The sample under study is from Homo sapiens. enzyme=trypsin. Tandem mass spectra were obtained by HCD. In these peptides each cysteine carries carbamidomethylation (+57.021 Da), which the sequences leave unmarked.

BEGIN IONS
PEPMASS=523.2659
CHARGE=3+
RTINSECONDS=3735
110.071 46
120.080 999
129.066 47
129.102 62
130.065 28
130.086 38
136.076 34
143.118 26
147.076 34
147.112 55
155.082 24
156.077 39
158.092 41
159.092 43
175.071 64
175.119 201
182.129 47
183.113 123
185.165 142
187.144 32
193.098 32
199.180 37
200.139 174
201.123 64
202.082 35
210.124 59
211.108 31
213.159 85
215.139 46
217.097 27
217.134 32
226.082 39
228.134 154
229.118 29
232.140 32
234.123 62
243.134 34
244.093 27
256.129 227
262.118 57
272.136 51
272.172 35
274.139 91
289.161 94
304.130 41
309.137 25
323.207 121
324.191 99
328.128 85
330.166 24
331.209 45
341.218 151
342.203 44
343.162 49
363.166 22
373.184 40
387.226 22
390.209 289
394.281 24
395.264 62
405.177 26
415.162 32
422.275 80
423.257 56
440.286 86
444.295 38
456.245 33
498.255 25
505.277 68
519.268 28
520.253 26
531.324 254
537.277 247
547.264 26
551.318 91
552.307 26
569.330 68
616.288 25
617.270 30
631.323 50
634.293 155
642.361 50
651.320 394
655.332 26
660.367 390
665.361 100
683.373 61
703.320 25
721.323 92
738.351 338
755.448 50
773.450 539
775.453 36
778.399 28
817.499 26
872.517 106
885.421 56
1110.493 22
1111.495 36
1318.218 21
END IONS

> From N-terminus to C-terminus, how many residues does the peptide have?
The peptide has 13 residues.

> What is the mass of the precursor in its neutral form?
Mass (neutral) 1566.776 Da, computed as (m/z − 1.00728) × 3.

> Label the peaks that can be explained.
175.119 y1 +R; 289.161 y2 +N; 390.209 y3 +T; 537.277 y4 +F; 651.320 y5 +N; 738.351 y6 +S; 885.421 y7 +F; 228.134 b2 +QV; 341.218 b3 +L; 440.286 b4 +V; 569.330 b5 +E; 683.373 b6 +N; 158.092 y1-NH3; 272.136 y2-NH3; 373.184 y3-NH3; 519.268 y4-H2O; 520.253 y4-NH3; 634.293 y5-NH3; 721.323 y6-NH3; 1110.493 y9-H2O; 210.124 b2-H2O; 211.108 b2-NH3; 323.207 b3-H2O; 324.191 b3-NH3; 422.275 b4-H2O; 423.257 b4-NH3; 551.318 b5-H2O; 552.307 b5-NH3; 665.361 b6-H2O; 200.139 a2; 185.165 internal-VL-CO; 201.123 internal-VE-CO; 202.082 internal-SN; 213.159 internal-VL; 226.082 internal-EN-H2O; 229.118 internal-VE; 234.123 internal-NF-CO; 244.093 internal-EN; 262.118 internal-NF; 342.203 internal-LVE; 343.162 internal-VEN; 363.166 internal-NFT; 456.245 internal-LVEN; 120.080 F immonium

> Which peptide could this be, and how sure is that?
QVLVENFSNFTNR (prob. 0.99)